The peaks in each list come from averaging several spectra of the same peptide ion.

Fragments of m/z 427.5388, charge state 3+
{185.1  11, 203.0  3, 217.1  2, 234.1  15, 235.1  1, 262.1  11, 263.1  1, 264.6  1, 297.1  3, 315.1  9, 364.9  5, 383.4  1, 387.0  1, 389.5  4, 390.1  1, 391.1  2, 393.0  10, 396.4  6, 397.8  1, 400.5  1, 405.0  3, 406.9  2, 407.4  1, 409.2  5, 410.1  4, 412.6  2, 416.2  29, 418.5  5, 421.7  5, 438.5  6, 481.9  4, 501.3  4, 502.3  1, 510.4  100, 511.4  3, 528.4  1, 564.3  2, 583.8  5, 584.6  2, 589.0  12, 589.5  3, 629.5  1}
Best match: NFGSFVTHESR [0.99]
Mods: none; Chemical formula: C56H81N17O18; Calculated mass: 1279.5945 Da; From protein: Dynein light chain 1, cytoplasmic (dlc2, Q9UR05)
Identified fragments:
y9++ or b9++: 510.4
a2: 234.1
y2 or b2: 262.1
y5++: 315.1
y6++: 364.9
y10++: 583.8
y8++: 481.9
y3: 391.1

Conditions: Sample origin: Schizosaccharomyces pombe. Fragmentation by CID. MS2 resolution: low (0.5 m/z tolerance).